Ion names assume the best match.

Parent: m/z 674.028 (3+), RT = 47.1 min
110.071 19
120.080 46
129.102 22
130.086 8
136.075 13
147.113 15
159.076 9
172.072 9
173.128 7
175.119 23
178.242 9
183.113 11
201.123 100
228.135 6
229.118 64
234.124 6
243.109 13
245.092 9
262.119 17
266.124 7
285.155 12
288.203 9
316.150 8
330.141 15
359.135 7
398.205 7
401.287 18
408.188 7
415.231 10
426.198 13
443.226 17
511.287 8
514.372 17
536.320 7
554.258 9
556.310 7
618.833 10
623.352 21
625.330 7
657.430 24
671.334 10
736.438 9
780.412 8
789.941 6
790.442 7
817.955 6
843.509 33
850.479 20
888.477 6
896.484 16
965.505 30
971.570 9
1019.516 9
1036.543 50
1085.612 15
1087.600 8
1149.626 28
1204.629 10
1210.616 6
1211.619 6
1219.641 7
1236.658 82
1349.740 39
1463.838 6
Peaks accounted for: 147.113 y1 +K; 536.320 y4 +NFK; 623.352 y5 +S; 736.438 y6 +L; 850.479 y7 +N; 965.505 y8 +D; 1036.543 y9 +A; 1149.626 y10 +I; 1236.658 y11 +S; 618.833 y11²⁺; 1349.740 y12 +L; 896.484 y17²⁺; 229.118 b2 +VE; 316.150 b3 +S; 671.334 b7; 129.102 y1-H2O; 130.086 y1-NH3; 1019.516 y9-NH3; 1219.641 y11-NH3; 426.198 b5-H2O; 201.123 a2; 159.076 SA internal; 172.072 GN internal; 228.135 NL internal; 234.124 NF-CO internal; 243.109 AGN internal; 262.119 NF internal; 285.155 GNL internal; 330.141 SAGN internal; 120.080 immonium F
Possible sequences: {"VESAGNLLSIADNLSNFKK": 0.50, "VESAGNLLSLADNLSNFKK": 0.50}

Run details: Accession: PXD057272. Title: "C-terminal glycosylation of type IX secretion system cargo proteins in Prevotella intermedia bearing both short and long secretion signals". The sample was taken from Prevotella intermedia ATCC 25611 = DSM 20706. Sample conditions: strain: ATCC 25611; medium: brain-heart infusion and tryptic soy broth with hemin, vitamin K and cysteine; time: 24 h growth. For digestion, trypsin was used. For these measurements the instrument was Orbitrap Fusion Lumos.